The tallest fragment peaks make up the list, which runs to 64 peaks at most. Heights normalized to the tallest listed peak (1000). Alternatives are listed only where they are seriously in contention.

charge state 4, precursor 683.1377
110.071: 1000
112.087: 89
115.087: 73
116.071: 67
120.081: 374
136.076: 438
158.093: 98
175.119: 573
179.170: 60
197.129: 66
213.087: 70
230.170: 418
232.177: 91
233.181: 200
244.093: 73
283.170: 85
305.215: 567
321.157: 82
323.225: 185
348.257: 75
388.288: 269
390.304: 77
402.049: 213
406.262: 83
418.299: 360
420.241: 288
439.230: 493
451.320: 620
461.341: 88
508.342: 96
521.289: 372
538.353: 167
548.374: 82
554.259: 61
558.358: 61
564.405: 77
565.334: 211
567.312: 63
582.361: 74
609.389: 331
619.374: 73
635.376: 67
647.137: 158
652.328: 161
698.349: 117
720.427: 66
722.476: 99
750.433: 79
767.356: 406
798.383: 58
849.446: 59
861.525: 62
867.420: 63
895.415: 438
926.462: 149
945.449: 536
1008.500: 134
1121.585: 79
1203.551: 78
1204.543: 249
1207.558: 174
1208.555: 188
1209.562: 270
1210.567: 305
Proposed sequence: [+304.2071]-TDMDQIITSK[+304.2071]EHLASK[+304.2071]
Match probability: 0.99
Mods: a TMTpro tag on the N-terminus, a TMTpro tag on K10 and a TMTpro tag on K16; Chemical formula: C100[13C]21H204N24[15N]6O37S; Monoisotopic mass: 2728.5251 Da; Mass error: -1.2 ppm; Explained intensity: 36%; Bond coverage: 11 of 15; Protein: Protein Niban 2 (NIBAN2, Q96TA1); Taxon: Homo sapiens; Measured neutral mass: 2728.522 Da; Order not shown by the fragments: T8-H12
Explained peaks:
- imm(H), 110.071
- y(1), 451.320
- tag ion, 305.215
- b(5), 895.415
- b(4), 767.356
- b(2), 521.289
- y(3), 609.389
- y(2), 538.353
- b(3), 652.328
- b(6), 1008.500
- y(4), 722.476
- b(1), 406.262
- b(7), 1121.585
- internal TSK[+304.2071]E, 750.433
- a(5), 867.420
- y(10)++, 861.525

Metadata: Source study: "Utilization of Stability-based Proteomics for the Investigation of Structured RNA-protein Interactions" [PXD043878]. The sample originates from Homo sapiens. The sample: strain: LNCaP; material: nuclear lysate. The digestion used trypsin. The fragmentation method was HCD, and the measurements were made on Orbitrap Exploris 480.